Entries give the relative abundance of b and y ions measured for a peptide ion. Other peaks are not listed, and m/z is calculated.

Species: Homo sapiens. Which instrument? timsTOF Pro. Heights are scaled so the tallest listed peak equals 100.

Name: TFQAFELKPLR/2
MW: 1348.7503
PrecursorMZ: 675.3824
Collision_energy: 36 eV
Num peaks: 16
249.123 55 b(2)
288.203 30 y(2)
377.182 31 b(3)
385.256 100 y(3)
448.219 21 b(4)
513.351 59 y(4)
595.287 25 b(5)
626.435 57 y(5)
724.330 20 b(6)
755.477 66 y(6)
837.414 25 b(7)
902.546 61 y(7)
965.509 19 b(8)
973.583 52 y(8)
1101.641 40 y(9)
1248.710 27 y(10)

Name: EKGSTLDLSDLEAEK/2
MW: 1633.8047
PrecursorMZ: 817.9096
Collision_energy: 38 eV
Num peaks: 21
258.145 60 b(2)
276.155 75 y(2)
347.193 63 y(3)
402.198 97 b(4)
476.235 60 y(4)
503.246 63 b(5)
589.319 40 y(5)
616.330 32 b(6)
704.346 64 y(6)
731.357 53 b(7)
791.378 100 y(7)
844.441 67 b(8)
904.462 52 y(8)
931.473 64 b(9)
1019.489 38 y(9)
1046.500 38 b(10)
1132.573 56 y(10)
1233.621 69 y(11)
1288.627 48 b(12)
1359.664 16 b(13)
1377.674 75 y(13)

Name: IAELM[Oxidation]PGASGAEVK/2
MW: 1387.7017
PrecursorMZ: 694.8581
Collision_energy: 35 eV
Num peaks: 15
246.181 20 y(2)
314.171 26 b(3)
375.224 11 y(3)
427.255 44 b(4)
503.282 17 y(5)
574.291 39 b(5)
590.314 21 y(6)
661.352 21 y(7)
718.373 25 y(8)
728.365 16 b(7)
799.402 20 b(8)
815.426 100 y(9)
962.461 4 y(10)
1075.545 4 y(11)
1204.588 8 y(12)

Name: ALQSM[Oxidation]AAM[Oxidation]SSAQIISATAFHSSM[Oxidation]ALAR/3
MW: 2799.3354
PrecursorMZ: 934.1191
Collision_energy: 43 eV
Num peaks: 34
246.156 91 y(2)
313.187 51 b(3)
400.219 48 b(4)
444.721 66 y(8)++
518.256 99 y(9)++
547.254 55 b(5)
553.774 84 y(10)++
604.298 34 y(11)++
618.292 51 b(6)
639.817 57 y(12)++
664.345 44 y(6)
683.333 77 y(13)++
689.329 52 b(7)
739.875 57 y(14)++
751.377 43 y(7)
796.417 100 y(15)++
836.364 44 b(8)
888.436 29 y(8)
895.965 74 y(17)++
939.481 45 y(18)++
982.997 37 y(19)++
1035.504 21 y(9)
1056.514 68 y(20)++
1081.465 12 b(11)
1092.033 42 y(21)++
1106.541 24 y(10)
1127.551 57 y(22)++
1201.069 72 y(23)++
1207.589 36 y(11)
1209.524 10 b(12)
1244.585 57 y(24)++
1278.626 10 y(12)
1365.658 10 y(13)
1593.761 33 b(16)